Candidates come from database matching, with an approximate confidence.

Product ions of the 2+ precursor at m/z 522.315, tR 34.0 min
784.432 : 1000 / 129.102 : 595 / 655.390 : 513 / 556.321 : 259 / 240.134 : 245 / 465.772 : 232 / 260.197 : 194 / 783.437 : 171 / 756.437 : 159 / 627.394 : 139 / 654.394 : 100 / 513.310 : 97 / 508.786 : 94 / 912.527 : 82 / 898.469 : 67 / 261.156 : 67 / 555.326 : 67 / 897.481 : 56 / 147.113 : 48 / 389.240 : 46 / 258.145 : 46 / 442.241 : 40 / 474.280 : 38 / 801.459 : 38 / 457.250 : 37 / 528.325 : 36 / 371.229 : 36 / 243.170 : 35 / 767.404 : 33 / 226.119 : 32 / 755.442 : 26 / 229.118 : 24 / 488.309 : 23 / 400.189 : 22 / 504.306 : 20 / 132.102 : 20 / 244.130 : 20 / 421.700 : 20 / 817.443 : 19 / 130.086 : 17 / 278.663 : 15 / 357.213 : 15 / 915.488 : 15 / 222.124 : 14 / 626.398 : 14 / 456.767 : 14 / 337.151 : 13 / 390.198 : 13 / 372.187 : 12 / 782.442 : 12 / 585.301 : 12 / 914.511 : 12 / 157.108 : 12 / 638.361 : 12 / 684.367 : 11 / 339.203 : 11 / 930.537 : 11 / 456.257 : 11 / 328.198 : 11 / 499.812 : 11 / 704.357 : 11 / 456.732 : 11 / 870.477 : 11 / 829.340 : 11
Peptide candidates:
1) RQTAVVEKI	0.99
Modified residues: none
Elemental formula: C45H82N14O14
Share of listed intensity explained: 61%
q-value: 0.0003
Source protein: GTP-binding protein 2 (GTPBP2, Q9BX10)
Organism: Homo sapiens
Residues whose order the peaks leave open: R1-A4
Assigned peaks: y1 132.102; internal-VE 229.118; internal-EK-H2O 240.134; y2-NH3 243.170; internal-EK 258.145; y2 260.197; b5 2+ 278.663; b6 2+ 328.198; internal-VEK-H2O 339.203; internal-VEK 357.213; y3-H2O 371.229; y3 389.240; b8 2+ 456.767; b4 457.250; y4 488.309; p-H2O 2+ 513.310; a5 528.325; b5 556.321; a6 627.394; b6-NH3 638.361; b6 655.390; a7 756.437; b7-NH3 767.404; b7 784.432; b8 912.527

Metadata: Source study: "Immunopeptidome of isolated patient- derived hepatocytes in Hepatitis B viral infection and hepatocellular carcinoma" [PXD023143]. The sample under study is from Homo sapiens. Conditions of this sample: extract: HLA-I bound peptides (immunoprecipitation). Undigested sample; no protease applied. Precursors were fragmented using HCD; instrument: Orbitrap Fusion Lumos.